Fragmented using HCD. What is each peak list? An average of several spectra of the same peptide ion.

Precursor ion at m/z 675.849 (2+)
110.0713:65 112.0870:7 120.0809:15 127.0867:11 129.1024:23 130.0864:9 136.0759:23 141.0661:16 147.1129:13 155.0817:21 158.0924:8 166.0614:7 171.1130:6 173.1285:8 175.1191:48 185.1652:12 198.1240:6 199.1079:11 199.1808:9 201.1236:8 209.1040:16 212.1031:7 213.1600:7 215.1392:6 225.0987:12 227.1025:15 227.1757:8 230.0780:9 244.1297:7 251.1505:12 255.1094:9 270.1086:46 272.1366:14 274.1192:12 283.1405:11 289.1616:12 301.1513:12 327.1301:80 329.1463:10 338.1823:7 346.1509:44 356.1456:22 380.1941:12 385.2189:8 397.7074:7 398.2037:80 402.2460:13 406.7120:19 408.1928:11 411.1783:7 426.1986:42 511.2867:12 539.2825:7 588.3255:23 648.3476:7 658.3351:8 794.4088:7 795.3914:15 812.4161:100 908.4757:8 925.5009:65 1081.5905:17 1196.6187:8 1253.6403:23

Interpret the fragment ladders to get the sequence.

With a charge of 2+, the precursor at m/z 675.849 amounts to 1349.683 Da as a neutral molecule.

Reading from the C-terminal end, the y series starts at water plus a proton (19.018):
y1 175.1191: +156.1013 = R
y2 289.1616: +114.0425 = N
y3 402.2460: +113.0844 = L/I
y4 588.3255: +186.0795 = W
y6 812.4161: +224.0906 = a gap consistent with H + S
y7 925.5009: +113.0848 = L/I
y? 1081.5905: +156.0896 = a gap consistent with R, or G + V
y? 1196.6187: +115.0282 = D
y? 1253.6403: +57.0216 = G
Subtracting the last y ion from MH+: 97.05 = P

The b-ion series, read from the N-terminus, with a start of 1.007 (one proton):
b2 155.0817: +154.0744 = a gap consistent with G + P
b3 270.1086: +115.0269 = D
b4 327.1301: +57.0215 = G
b5 426.1986: +99.0685 = V
b6 539.2825: +113.0839 = L/I

Putting the steps together: PGDGVL[224.0906]WLNR. This is not a full sequence. Each L may be isoleucine.

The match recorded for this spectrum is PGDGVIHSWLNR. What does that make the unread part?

HS weighs 224.091, for the gap of 224.0906.
The peptide's calculated mass is 1349.684 Da.

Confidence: 99%
Explained peaks: H immonium at 110.07, R-NH3 immonium at 112.09, a2 at 127.09, b2 at 155.08, y1-NH3 at 158.09, y1 at 175.12, internal-VI-CO at 185.17, internal-VI at 213.16, internal-HS at 225.10, internal-GDG at 230.08, internal-IH at 251.15, b3 at 270.11, y2-NH3 at 272.14, internal-SW at 274.12, y2 at 289.16, b4 at 327.13, internal-GDGV at 329.15, internal-IHS at 338.18, y3-NH3 at 385.22, y6-H2O++ at 397.71, a5 at 398.20, y3 at 402.25, y6++ at 406.71, internal-HSW at 411.18, b5 at 426.20, a6 at 511.29, b6 at 539.28, y4 at 588.33, b7-H2O at 658.34, y6-H2O at 794.41, y6-NH3 at 795.39, y6 at 812.42, y7-NH3 at 908.48, y7 at 925.50, y9 at 1081.59, y10 at 1196.62, y11 at 1253.64